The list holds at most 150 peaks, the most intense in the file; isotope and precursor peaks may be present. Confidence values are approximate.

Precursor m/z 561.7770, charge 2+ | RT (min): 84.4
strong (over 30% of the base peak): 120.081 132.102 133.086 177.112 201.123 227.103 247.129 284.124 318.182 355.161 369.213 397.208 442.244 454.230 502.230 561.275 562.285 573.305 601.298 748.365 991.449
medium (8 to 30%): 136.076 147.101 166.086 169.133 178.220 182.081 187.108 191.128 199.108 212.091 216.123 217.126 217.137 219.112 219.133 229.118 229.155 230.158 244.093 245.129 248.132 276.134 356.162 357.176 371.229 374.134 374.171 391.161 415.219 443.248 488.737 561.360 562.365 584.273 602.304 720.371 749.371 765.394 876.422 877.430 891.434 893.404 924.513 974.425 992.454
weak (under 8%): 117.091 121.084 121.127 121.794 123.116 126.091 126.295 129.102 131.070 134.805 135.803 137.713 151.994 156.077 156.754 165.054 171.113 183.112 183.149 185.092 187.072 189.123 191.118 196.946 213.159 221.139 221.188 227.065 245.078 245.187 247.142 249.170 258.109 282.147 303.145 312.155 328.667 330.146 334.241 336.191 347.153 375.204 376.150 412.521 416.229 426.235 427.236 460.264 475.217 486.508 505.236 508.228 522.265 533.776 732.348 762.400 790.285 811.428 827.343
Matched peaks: imm F 120.081; imm F isotope 121.084; y1 132.102; a2 217.137; y2-H2O 229.118; b2 245.129; y2 247.129; y2 isotope 248.132; int(PEQ) 355.161; int(PEQ) isotope 356.162; y3-H2O 357.176; b3 374.171; int(QVF) 375.204; int(FQD) 391.161; int(PEQV) 454.230; b4 502.230; a5 573.305; b5-NH3 584.273; b5 601.298; b5 isotope 602.304; a6 720.371; b6 748.365; b6 isotope 749.371; b7 876.422; b7 isotope 877.430; b8-NH3 974.425; b8 991.449; b8 isotope 992.454
Best match: FPEQVFQDL
Posterior probability: 98%
Could also be: none
Formula: C53H75N11O16
Error: +0.1 ppm
Bonds covered: 7 of 8
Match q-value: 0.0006
Organism: Homo sapiens
Neutral mass: 1121.539 Da
Order not shown by the fragments: F1-P2

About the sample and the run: Species: Homo sapiens. Keep in mind that nobody digested this sample with a protease before measuring it. Spectra from Orbitrap Fusion Lumos, fragmentation method HCD.